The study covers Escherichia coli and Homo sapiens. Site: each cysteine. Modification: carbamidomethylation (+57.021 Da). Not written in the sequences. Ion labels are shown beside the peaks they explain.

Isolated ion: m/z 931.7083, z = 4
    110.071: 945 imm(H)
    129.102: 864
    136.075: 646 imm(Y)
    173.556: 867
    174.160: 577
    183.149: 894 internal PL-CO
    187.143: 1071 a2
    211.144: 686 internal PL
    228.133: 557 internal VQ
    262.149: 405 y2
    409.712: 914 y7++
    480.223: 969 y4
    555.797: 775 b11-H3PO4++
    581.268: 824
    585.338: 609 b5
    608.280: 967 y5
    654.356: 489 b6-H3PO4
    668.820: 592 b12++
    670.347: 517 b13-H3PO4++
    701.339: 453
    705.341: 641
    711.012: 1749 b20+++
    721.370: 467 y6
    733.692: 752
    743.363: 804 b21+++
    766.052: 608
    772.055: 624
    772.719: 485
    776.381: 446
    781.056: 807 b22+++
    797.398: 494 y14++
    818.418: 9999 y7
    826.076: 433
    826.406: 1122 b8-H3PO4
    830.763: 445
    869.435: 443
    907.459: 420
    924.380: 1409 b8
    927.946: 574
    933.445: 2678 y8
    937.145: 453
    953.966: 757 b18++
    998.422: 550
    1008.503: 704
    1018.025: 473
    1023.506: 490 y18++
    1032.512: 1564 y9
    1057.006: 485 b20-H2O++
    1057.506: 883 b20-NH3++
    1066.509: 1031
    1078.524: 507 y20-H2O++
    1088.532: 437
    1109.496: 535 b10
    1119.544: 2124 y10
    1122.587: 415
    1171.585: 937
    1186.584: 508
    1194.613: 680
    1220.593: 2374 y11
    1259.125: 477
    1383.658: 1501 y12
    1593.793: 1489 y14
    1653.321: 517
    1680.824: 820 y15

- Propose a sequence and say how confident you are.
  TIVRDS(ph)GDGKVQTLGAVEHSPLYTSVDPLQSMSR
Assignment confidence: 95%

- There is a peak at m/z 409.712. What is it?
  The ion observed at m/z 409.712 is y7++. It represents the last 7 residues (PLQSMSR), charge 2+.

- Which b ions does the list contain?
  b5, b8, b10, b12, b18, b20, b21 and b22.